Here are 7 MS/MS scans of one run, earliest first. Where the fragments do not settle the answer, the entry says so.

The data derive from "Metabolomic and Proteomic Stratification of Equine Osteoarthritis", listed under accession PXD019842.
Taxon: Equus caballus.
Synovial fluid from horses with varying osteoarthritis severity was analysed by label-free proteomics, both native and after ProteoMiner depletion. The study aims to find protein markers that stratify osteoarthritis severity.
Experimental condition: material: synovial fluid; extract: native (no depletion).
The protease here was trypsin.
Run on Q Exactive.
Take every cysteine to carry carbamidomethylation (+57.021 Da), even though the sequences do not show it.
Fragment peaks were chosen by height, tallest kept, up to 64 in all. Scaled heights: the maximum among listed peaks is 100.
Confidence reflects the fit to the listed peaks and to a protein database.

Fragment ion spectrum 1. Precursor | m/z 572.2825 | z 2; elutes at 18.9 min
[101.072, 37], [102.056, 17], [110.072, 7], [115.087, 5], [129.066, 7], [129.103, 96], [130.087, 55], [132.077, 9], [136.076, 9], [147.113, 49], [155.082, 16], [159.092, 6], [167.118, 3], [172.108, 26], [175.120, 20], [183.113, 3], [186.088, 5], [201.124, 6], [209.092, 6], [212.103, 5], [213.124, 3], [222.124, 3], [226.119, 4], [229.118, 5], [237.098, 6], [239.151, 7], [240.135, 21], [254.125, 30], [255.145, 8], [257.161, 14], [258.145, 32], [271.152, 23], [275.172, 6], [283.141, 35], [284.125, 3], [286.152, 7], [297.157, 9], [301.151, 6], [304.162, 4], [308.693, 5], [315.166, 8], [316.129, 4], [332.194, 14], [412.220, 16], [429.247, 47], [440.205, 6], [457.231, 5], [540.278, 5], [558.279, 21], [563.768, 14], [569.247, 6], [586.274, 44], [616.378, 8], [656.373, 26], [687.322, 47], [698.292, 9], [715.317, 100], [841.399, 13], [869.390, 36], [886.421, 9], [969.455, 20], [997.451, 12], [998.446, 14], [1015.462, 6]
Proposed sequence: NRWEEPGQK [firm, 99%]
Theoretical neutral mass: 1142.5469 Da
Precursor error: +3.1 ppm
Measured neutral mass: 1142.550 Da
Ions assigned: Imm-Q (101.072), Imm-E (102.056), y1-H2O (129.103), y1-NH3 (130.087), y1 (147.113), int(PG) (155.082), Imm-W (159.092), int(GQ) (186.088), b2-NH3 (254.125), y2-H2O (257.161), y2-NH3 (258.145), b2 (271.152), y2 (275.172), int(PGQ) (283.141), int(EPG) (284.125), y3-NH3 (315.166), int(WE) (316.129), y3 (332.194), y4-NH3 (412.220), y4 (429.247), b3-NH3 (440.205), b3 (457.231), y5-H2O (540.278), a4 (558.279), prec-NH3²⁺ (563.768), b4-NH3 (569.247), b4 (586.274), a5 (687.322), b5-NH3 (698.292), b5 (715.317), a7 (841.399), b7 (869.390), a8 (969.455), b8 (997.451), b8 13C (998.446)

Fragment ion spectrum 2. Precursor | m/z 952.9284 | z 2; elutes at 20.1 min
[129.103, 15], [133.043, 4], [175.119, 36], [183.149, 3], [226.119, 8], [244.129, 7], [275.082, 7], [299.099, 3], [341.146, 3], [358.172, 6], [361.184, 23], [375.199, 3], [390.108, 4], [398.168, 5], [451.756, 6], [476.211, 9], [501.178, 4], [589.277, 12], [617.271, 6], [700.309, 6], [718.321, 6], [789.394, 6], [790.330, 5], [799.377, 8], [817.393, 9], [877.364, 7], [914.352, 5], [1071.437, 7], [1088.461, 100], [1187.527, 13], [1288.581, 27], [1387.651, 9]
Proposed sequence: KDNCVTVPNSGQEDADR [firm, 99%]
Theoretical neutral mass: 1903.8330 Da
Precursor error: +4.8 ppm
Measured neutral mass: 1903.842 Da
Ions assigned: Imm-C(cam) (133.043), y1 (175.119), b2-H2O (226.119), b2 (244.129), int(NC) (275.082), b3-NH3 (341.146), b3 (358.172), y3 (361.184), int(DNC) (390.108), y4 (476.211), b4-NH3 (501.178), a5 (589.277), b5 (617.271), b6-H2O (700.309), b6 (718.321), a7 (789.394), y7 (790.330), b7-H2O (799.377), b7 (817.393), y8 (877.364), y10-NH3 (1071.437), y10 (1088.461), y11 (1187.527), y12 (1288.581), y13 (1387.651)

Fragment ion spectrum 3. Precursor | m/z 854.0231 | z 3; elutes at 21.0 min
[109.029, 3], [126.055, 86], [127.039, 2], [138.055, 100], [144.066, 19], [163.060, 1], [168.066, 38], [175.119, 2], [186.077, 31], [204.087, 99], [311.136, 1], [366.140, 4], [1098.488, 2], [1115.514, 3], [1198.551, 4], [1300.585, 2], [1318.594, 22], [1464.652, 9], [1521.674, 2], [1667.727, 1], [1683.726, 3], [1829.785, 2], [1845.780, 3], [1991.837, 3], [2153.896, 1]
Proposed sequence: unassigned
Measured neutral mass: 2559.047 Da

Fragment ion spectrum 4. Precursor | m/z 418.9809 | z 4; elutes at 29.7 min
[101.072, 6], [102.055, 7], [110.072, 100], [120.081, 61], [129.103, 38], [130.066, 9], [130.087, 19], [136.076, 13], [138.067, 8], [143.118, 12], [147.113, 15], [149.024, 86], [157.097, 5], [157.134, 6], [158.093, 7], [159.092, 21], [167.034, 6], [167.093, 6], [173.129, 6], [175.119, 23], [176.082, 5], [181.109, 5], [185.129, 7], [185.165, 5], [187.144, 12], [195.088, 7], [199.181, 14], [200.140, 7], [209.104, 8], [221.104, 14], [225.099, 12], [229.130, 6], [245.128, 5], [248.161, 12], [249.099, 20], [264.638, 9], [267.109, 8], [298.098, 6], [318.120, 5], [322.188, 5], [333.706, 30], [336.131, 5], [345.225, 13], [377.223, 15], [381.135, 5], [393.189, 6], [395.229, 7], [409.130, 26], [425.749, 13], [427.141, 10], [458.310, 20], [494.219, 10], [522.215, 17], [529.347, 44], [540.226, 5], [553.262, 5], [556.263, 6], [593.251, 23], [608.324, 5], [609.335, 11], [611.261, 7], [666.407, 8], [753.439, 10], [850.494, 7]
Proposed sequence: ECHLALVPSHAIVAR [firm, 98%]
Theoretical neutral mass: 1671.8879 Da
Precursor error: +3.9 ppm
Measured neutral mass: 1671.894 Da
Ions assigned: a1 (102.055), Imm-H (110.072), int(LA-CO) (157.134), y1-NH3 (158.093), y1 (175.119), int(HA-CO) (181.109), int(LA) (185.129), int(HA) (209.104), int(SH) (225.099), y2-NH3 (229.130), int(CH) (298.098), int(HLA) (322.188), y6²⁺ (333.706), y3 (345.225), y7²⁺ (377.223), int(PSHA) (393.189), b3-H2O (409.130), y8²⁺ (425.749), b3 (427.141), y4 (458.310), b4-H2O (522.215), y5 (529.347), b4 (540.226), b5-H2O (593.251), b5 (611.261), y6 (666.407), y7 (753.439), y8 (850.494)

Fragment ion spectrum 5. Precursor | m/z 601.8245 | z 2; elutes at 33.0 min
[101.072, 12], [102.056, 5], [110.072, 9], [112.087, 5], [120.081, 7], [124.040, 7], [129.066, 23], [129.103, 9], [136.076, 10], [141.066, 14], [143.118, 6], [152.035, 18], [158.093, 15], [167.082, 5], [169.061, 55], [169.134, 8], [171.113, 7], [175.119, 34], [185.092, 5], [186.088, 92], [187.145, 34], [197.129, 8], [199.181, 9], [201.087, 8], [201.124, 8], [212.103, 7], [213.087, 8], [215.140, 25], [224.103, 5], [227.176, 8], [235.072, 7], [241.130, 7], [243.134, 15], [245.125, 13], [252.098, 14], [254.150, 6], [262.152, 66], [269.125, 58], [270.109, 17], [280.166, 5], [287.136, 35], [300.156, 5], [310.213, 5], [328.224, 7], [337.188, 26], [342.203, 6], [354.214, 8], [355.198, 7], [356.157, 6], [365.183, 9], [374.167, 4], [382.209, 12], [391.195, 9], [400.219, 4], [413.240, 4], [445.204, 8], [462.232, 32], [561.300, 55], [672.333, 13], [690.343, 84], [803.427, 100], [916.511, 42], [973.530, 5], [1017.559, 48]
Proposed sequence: GQTLLEVAESR [firm, 99%]
Theoretical neutral mass: 1201.6303 Da
Precursor error: +3.5 ppm
Measured neutral mass: 1201.634 Da
Ions assigned: Imm-Q (101.072), Imm-E (102.056), Imm-R-NH3 (112.087), int(VA-CO) (143.118), a2 (158.093), b2-NH3 (169.061), int(VA) (171.113), y1 (175.119), b2 (186.088), int(TL-CO) (187.145), int(TL-H2O) (197.129), int(LL-CO) (199.181), int(AE) (201.087), int(TL) (215.140), int(LL) (227.176), int(LE) (243.134), y2-NH3 (245.125), y2 (262.152), b3-H2O (269.125), b3-NH3 (270.109), b3 (287.136), int(EVA) (300.156), int(TLL-H2O) (310.213), int(TLL) (328.224), int(LEV) (342.203), y3-NH3 (374.167), b4-H2O (382.209), y3 (391.195), b4 (400.219), int(LEVA) (413.240), y4-NH3 (445.204), y4 (462.232), y5 (561.300), y6-H2O (672.333), y6 (690.343), y7 (803.427), y8 (916.511), y9 (1017.559)

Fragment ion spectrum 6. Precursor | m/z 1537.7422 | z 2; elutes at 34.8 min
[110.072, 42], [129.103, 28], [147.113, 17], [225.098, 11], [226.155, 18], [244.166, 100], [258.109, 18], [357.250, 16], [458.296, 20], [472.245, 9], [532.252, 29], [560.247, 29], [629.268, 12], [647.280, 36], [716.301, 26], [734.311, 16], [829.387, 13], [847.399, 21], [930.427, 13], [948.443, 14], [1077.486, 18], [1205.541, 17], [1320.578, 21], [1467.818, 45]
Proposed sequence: TSSFHSSLTEQDSKDNTYSLSSTLTLPK [good, 90%]
Theoretical neutral mass: 3073.4728 Da
Precursor error: -0.9 ppm
Measured neutral mass: 3073.470 Da
Ions assigned: Imm-H (110.072), y1-H2O (129.103), y1 (147.113), int(HS) (225.098), y2-H2O (226.155), y2 (244.166), b3-H2O (258.109), y3 (357.250), y4 (458.296), a5 (532.252), b5 (560.247), b6-H2O (629.268), b6 (647.280), b7-H2O (716.301), b7 (734.311), b8-H2O (829.387), b8 (847.399), b9-H2O (930.427), b9 (948.443), b10 (1077.486), b11 (1205.541), b12 (1320.578)

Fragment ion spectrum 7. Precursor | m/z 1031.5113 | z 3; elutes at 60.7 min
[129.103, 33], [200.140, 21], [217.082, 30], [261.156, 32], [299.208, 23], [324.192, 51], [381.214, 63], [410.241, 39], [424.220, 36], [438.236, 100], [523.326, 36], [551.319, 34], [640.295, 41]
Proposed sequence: (pyro)-QLVGGISEADISEQGVQQALDFALSEYNK [good, 90%]
Theoretical neutral mass: 3091.4986 Da
Precursor error: +4.4 ppm
Measured neutral mass: 3091.512 Da
Ions assigned: y1-H2O (129.103), int(SE) (217.082), y2 (261.156), b3 (324.192), b4 (381.214), a5 (410.241), y3 (424.220), b5 (438.236), a6 (523.326), b6 (551.319), y5 (640.295)